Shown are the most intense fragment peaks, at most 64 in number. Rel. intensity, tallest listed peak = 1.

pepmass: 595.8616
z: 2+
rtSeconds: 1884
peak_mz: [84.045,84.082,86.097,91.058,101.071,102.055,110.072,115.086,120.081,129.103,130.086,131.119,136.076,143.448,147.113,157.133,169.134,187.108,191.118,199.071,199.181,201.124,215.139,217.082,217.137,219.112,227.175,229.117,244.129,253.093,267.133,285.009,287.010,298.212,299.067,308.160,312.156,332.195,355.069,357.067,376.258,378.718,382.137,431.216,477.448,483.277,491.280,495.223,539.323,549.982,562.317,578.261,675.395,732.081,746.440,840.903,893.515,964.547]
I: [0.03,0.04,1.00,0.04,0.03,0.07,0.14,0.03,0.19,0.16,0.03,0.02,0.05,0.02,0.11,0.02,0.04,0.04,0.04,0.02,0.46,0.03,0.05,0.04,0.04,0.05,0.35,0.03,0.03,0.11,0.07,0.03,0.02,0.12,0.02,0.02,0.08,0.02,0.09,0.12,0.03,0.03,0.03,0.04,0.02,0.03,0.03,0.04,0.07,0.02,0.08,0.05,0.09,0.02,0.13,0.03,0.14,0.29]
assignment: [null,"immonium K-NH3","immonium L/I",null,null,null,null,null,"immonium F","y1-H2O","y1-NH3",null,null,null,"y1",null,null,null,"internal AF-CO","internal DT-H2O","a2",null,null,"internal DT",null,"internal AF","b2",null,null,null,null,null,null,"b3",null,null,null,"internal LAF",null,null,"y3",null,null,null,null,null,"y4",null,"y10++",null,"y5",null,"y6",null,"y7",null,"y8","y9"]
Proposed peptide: LLAFALADTKK
Certainty: near certain
From protein: Anaphase-promoting complex subunit 4 (ANAPC4, Q9UJX5)
Location: 79-89

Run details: The sample was taken from Homo sapiens. Conditions of this sample: run type: fraction series; strain: Hep3B; material: cells; health: hepatocellular carcinoma; method: Q Exactive, data-dependent LC-MS/MS; fraction: fraction 19. Fragmented by HCD.